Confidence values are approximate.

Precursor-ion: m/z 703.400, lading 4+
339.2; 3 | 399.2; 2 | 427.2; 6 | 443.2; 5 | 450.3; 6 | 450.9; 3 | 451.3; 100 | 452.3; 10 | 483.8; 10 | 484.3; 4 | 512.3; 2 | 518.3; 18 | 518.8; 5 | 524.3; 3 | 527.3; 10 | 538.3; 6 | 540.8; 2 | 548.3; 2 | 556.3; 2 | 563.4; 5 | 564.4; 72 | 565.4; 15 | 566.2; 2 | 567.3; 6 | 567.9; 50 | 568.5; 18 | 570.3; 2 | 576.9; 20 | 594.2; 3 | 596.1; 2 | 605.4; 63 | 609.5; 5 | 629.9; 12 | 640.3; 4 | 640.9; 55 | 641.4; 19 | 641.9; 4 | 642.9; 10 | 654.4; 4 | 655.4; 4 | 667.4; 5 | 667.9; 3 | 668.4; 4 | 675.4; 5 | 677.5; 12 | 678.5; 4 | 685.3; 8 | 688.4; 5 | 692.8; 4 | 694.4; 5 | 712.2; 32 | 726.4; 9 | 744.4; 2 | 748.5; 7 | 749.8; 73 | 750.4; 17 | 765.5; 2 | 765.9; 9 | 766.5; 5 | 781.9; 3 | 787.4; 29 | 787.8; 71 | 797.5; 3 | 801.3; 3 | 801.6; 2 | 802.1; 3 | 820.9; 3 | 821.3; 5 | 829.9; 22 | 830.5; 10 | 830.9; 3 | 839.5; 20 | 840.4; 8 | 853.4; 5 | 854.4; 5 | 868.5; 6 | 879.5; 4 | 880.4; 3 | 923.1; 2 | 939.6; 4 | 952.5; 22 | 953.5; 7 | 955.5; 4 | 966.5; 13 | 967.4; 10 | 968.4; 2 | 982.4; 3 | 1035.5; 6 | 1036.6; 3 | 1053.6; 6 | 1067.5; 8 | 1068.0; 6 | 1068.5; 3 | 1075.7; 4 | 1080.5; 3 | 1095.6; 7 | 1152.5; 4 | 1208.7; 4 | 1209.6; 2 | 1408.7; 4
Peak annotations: 451.3 = y(1); 564.4 = y(2); 677.5 = y(3); 748.5 = y(4); 1075.7 = y(7); 765.9 = y(11)++; 801.6 = y(12)++; 829.9 = y(13)++; 667.4 = b(3); 853.4 = b(4); 483.8 = b(5)++; 1053.6 = b(6); 527.3 = b(6)++; 1152.5 = b(7); 576.9 = b(7)++; 605.4 = b(8)++; 640.9 = b(9)++; 1408.7 = b(10); 1067.5 = b(17)++; 1035.5 = b(6)-H2O; 966.5 = b(5) or b(15)++; 452.3 = y(1) M+1; 565.4 = y(2) M+1; 678.5 = y(3) M+1
Sequence: [TMTpro]-AQYWLSVGAQPTEPVMAILK[TMTpro]
Confidence in the match: 99%
Formula: C118[13C]14H210N26[15N]4O34S
Calculated monoisotopic mass: 2809.5698 Da
Explained intensity: 42%
Cleavages seen: 13 of 19
Source protein: Small ribosomal subunit protein bS16 (rpsP, A0A291QH74)
Precursor neutral mass: 2809.571 Da

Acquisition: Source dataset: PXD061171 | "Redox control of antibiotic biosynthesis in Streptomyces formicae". Species: Streptomyces formicae. Digestion of the proteins employed trypsin. Fragment spectra were generated by CID and measured on Orbitrap Eclipse. Fragment tolerance: 0.5 m/z.